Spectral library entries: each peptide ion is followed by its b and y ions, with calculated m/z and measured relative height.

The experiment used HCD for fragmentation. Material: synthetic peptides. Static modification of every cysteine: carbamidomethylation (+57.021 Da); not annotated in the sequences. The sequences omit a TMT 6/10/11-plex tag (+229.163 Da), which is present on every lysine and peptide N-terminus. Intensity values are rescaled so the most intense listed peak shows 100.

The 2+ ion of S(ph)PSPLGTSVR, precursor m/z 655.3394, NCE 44
175.119 100 y1
274.187 27 y2
361.219 6 y3
397.169 21 b1
519.289 17 y5
581.253 3 b3
632.373 5 y6
729.425 20 y7
816.457 8 y8
913.510 28 y9

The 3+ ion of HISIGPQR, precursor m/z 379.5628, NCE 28
175.119 100 y1
200.619 4 y3(2+)
284.176 45 b3(2+)
303.178 5 y2
340.718 11 b4(2+)
369.229 64 b5(2+)
400.230 40 y3
417.755 4 b6(2+)
457.252 67 y4
481.785 10 b7(2+)
570.336 32 y5
657.368 5 y6
737.451 3 b5
770.452 4 y7

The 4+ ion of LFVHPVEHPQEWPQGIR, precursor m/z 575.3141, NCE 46
175.119 21 y1
285.672 1 y5(2+)
288.203 1 y2
343.254 70 b1
345.224 9 y3
363.729 14 b4(2+)
412.255 3 b5(2+)
461.789 4 b6(2+)
473.283 9 y4
490.323 100 b2
526.311 4 b7(2+)
570.336 33 y5
589.391 67 b3
726.450 26 b4
756.415 11 y6
885.458 6 y7
922.571 1 b6
1013.516 3 y8
1051.614 1 b7
1110.569 6 y9

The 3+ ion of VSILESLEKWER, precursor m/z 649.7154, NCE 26
175.119 88 y1
304.162 4 y2
329.239 34 b1
416.271 9 b2
424.253 77 y4(2+)
488.774 2 y5(2+)
490.241 5 y3
529.355 13 b3
545.316 4 y6(2+)
588.832 100 y7(2+)
642.439 11 b4
653.354 4 y8(2+)
709.896 10 y9(2+)
729.453 40 b9(2+)
766.438 7 y10(2+)
771.481 44 b5
809.954 39 y11(2+)
822.492 9 b10(2+)
847.499 3 y4
858.513 6 b6
887.014 89 b11(2+)
976.541 3 y5
1100.640 15 b8

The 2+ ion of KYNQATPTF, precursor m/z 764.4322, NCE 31
267.134 8 y2
364.187 32 y3
465.234 5 y4
496.800 13 b4(2+)
532.319 37 b5(2+)
582.843 100 b6(2+)
587.428 4 b1
631.369 2 b7(2+)
681.893 22 b8(2+)
750.491 2 b2
864.534 4 b3
992.593 9 b4
1063.630 20 b5
1164.678 43 b6

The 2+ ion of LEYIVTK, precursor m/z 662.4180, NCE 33
343.254 76 b1
376.276 42 y1
472.297 100 b2
477.323 77 y2
576.392 86 y3
635.360 74 b3
689.476 53 y4
748.444 73 b4
847.513 47 b5
852.539 53 y5
948.560 16 b6
981.582 54 y6

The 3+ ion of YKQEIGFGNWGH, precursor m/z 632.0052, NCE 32
156.077 100 y1
213.098 44 y2
375.749 3 b2(2+)
393.234 3 b1
399.178 8 y3
439.779 3 b3(2+)
504.300 20 b4(2+)
513.220 2 y4
560.842 15 b5(2+)
570.242 3 y5
589.353 14 b6(2+)
662.887 14 b7(2+)
691.398 18 b8(2+)
748.419 76 b9(2+)
750.491 1 b2
751.391 1 y11(2+)
774.332 3 y7
841.459 16 b10(2+)
869.969 46 b11(2+)
887.416 2 y8
1007.593 2 b4
1120.677 2 b5
1495.831 2 b9

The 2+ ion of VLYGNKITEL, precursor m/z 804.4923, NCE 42
329.239 100 b1
442.323 55 b2
567.358 25 b6(2+)
605.386 19 b3
623.900 8 b7(2+)
662.407 10 b4
674.424 7 b8(2+)
738.945 4 b9(2+)
776.450 12 b5
832.534 6 y5
946.577 3 y6
1003.599 10 y7
1166.662 10 y8
1279.746 6 y9

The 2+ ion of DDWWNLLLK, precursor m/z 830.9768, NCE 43
345.197 20 b1
376.276 37 y1
460.224 100 b2
489.360 22 y2
602.444 15 y3
646.303 26 b3
715.528 7 y4
829.571 8 y5
832.383 13 b4
946.426 29 b5
1015.650 2 y6
1059.510 11 b6
1172.594 3 b7
1201.729 1 y7

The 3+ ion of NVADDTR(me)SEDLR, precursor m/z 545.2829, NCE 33
175.119 5 y1
288.203 87 y2
344.213 2 b1
403.230 1 y3
443.282 3 b2
445.738 73 y7(2+)
503.252 8 y8(2+)
508.272 1 b7(2+)
514.319 1 b3
616.309 2 b9(2+)
619.305 2 y5
629.346 7 b4
673.823 100 b10(2+)
730.365 3 b11(2+)
744.373 37 b5